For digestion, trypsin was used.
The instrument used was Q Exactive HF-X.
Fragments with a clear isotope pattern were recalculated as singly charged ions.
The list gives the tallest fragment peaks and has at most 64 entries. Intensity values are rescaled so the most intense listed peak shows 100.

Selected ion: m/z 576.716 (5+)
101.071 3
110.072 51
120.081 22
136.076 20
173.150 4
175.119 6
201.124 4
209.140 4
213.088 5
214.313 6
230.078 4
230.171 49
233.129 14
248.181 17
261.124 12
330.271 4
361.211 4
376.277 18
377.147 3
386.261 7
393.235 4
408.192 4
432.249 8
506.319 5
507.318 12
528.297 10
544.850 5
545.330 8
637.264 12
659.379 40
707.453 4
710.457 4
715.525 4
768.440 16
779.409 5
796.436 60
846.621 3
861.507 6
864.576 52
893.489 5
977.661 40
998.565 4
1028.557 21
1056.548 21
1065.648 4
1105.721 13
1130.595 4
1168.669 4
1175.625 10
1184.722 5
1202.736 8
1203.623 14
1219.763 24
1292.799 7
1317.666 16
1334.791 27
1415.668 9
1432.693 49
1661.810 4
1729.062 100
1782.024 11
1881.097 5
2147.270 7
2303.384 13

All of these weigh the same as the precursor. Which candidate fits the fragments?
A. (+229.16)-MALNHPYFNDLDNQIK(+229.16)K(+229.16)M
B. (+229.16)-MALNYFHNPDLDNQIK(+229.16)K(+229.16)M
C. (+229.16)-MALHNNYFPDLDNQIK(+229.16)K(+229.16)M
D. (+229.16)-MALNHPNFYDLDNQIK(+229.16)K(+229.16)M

Answer: A
Count of matched b and y ions: 16 for A, 12 for B, 12 for C and 14 for D.

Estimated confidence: 99%
Marked peaks:
y2	507.318
y3	864.576
y4	977.661
y5	1105.721
y6	1219.763
y7	1334.791
b1	361.211
b2	432.249
b3	545.330
b4	659.379
b5	796.436
b6	893.489
b7	1056.548
b8	1203.623
b9	1317.666
b10	1432.693
y5-NH3^2+	544.850
y6-NH3	1202.736
b5-NH3	779.409
b10-NH3	1415.668
a5	768.440
a7	1028.557
a8	1175.625
ND internal	230.078
PY-CO internal	233.129
PY internal	261.124
FND internal	377.147
PYF internal	408.192
PYFND internal	637.264
K(+229.16)K(+229.16) internal	715.525
imm(Q)	101.071
imm(H)	110.072
imm(F)	120.081
imm(Y)	136.076
intact tag	230.171